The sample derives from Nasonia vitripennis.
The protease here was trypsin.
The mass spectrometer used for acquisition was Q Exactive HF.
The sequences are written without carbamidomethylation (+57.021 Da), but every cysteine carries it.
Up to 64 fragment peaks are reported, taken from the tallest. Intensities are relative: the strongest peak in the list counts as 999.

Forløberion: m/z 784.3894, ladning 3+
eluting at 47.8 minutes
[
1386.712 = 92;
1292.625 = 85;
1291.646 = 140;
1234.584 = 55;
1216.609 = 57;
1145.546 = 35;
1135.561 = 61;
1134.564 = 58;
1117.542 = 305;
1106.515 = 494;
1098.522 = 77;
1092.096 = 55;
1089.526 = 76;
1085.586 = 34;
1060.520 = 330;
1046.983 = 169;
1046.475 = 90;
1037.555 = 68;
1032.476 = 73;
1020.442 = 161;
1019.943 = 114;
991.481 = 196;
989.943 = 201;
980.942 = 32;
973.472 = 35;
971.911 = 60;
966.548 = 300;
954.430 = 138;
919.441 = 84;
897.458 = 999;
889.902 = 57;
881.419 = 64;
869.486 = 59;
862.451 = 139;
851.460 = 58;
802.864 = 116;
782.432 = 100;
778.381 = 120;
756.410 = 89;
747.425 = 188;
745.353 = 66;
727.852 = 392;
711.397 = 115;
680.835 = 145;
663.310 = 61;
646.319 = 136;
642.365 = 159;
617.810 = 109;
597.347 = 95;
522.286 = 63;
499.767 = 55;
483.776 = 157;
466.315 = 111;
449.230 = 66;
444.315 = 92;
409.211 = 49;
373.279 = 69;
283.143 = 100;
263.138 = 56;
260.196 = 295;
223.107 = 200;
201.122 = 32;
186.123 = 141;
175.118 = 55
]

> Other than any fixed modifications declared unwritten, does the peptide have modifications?
No modification to report.

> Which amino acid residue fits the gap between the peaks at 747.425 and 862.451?
The interval measures 115.026 and matches aspartate (D), residue mass 115.027.

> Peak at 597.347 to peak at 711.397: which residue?
The separation is 114.050, consistent with asparagine (N) at residue mass 114.043.

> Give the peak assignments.
| m/z | ion |
|---|---|
| 260.196 | y2 |
| 373.279 | y3 |
| 444.315 | y4 |
| 747.425 | y7 |
| 862.451 | y8 |
| 991.481 | y9 |
| 1106.515 | y10 |
| 617.810 | y11 2+ |
| 1291.646 | y12 |
| 646.319 | y12 2+ |
| 727.852 | y13 2+ |
| 466.315 | b4 |
| 597.347 | b5 |
| 711.397 | b6 |
| 782.432 | b7 |
| 897.458 | b8 |
| 449.230 | b8 2+ |
| 1060.520 | b9 |
| 1117.542 | b10 |
| 680.835 | b12 2+ |
| 745.353 | b13 2+ |
| 802.864 | b14 2+ |
| 889.902 | b16 2+ |
| 954.430 | b17 2+ |
| 989.943 | b18 2+ |
| 1046.475 | b19 2+ |
| 973.472 | y9-H2O |
| 1216.609 | y11-H2O |
| 1089.526 | y20-NH3 2+ |
| 175.118 | b3-H2O 2+ |
| 980.942 | b18-H2O 2+ |
| 778.381 | precursor-H2O 3+ |
| 186.123 | GK internal |
| 1046.983 | b19 2+ isotope |

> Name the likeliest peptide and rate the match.
RPIVMNADYGKDEDSSEALLK (firm, 99%)

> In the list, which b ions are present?
b4, b5, b6, b7, b8, b9, b10, b12, b13, b14, b16, b17, b18 and b19.